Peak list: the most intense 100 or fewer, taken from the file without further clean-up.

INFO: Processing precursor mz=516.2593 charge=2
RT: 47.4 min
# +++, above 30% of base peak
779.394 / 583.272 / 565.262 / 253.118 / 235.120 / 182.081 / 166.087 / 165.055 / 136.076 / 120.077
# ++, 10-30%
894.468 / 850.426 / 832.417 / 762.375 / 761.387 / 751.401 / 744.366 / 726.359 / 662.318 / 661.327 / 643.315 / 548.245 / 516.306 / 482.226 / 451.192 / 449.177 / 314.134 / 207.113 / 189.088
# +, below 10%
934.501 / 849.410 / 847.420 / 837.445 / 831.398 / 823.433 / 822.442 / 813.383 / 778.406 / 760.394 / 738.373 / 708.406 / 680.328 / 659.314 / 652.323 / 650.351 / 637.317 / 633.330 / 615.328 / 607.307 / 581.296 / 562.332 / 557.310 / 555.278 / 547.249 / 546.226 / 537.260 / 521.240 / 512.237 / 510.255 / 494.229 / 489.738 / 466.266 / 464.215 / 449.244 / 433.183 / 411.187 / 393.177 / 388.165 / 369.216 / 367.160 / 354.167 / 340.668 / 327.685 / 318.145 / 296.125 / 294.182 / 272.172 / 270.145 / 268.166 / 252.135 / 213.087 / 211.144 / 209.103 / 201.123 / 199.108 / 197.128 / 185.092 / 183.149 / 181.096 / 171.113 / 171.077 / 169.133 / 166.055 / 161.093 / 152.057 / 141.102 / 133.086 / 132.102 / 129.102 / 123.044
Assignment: TPDPTAPVAY
Match confidence: 0.98
Lower-ranked matches: none
Mods: none
Formula: C47H70N10O16
Calculated monoisotopic mass: 1030.4971 Da
Precursor mass error: +6.7 ppm
Explained intensity: 51%
Backbone bonds with an ion: 8 of 9
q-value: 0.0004
Species: Homo sapiens
Measured neutral mass: 1030.504 Da
Residues the ladder does not order: T1-P2
Peak labels: Imm-Y = 136.076; int. PV-CO = 169.133; a2 = 171.113; b2-H2O = 181.096; y1 = 182.081; int. PD-CO = 185.092; int. PV = 197.128; b2 = 199.108; int. PD = 213.087; int. PTA-H2O = 252.135; y2 = 253.118; int. APV = 268.166; int. PTA = 270.145; b3-H2O = 296.125; b3 = 314.134; int. TAPV = 369.216; b4-H2O = 393.177; b4 = 411.187; y4 = 449.244; int. PTAPV = 466.266; int. PDPTA = 482.226; b5-H2O = 494.229; b5 = 512.237; a6 = 555.278; b6-H2O = 565.262; b6 = 583.272; b7-H2O = 662.318; b7 = 680.328; a8 = 751.401; b8-H2O = 761.387; b8 = 779.394; a9 = 822.442; b9-H2O = 832.417; b9 = 850.426

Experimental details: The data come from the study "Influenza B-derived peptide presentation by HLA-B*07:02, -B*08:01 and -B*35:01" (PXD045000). Sample species: Homo sapiens. Recorded for this sample: strain: C1R.B*35:01; material: B-lymphoblastoid cells; genotype: transfected with HLA-B*35:01; treatment: uninfected; extract: HLA class I peptides immunopurified with W6/32 antibody; fraction: pool 2. Protease treatment was omitted before the peptides were measured. Measurements were performed with Q Exactive as the instrument.